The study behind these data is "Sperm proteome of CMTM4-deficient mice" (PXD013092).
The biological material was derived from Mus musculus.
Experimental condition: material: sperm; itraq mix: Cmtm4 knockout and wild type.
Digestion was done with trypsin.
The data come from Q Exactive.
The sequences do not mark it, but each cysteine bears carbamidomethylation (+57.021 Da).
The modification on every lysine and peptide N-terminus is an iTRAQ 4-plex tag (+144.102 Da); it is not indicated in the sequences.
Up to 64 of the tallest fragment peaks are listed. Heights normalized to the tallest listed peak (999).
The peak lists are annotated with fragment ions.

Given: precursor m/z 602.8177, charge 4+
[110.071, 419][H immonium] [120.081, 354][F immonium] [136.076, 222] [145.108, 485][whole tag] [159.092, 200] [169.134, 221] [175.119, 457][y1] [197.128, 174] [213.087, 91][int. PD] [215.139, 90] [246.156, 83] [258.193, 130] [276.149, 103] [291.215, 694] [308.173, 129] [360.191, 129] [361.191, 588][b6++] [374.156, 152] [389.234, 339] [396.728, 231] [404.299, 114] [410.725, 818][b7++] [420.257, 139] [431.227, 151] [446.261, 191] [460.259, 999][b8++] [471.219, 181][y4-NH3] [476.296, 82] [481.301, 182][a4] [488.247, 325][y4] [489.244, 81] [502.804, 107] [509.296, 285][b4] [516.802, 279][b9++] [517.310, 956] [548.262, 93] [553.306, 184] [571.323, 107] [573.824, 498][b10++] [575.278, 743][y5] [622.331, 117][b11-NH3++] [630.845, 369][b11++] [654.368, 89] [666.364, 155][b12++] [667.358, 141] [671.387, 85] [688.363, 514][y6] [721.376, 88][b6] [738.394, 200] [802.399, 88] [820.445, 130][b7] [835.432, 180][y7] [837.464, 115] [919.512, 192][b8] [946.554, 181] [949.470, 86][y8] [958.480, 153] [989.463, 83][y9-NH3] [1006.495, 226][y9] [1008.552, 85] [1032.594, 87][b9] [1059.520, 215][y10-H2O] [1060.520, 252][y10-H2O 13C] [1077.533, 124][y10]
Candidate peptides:
1. VAGHPDVVINNAAGNFISPSER, 99%
Mods: only the fixed ones | Chemical formula: C102[13C]3H166N31[15N]O33 | Calculated mass: 2407.2366 Da | Precursor mass error: +2.1 ppm | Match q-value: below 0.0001 | Protein match: 2,4-dienoyl-CoA reductase [(3E)-enoyl-CoA-producing], mitochondrial (Decr1, Q9CQ62) | Neutral mass: 2407.242 Da | Residues the ladder does not order: V1-H4, P5-D6, P19-E21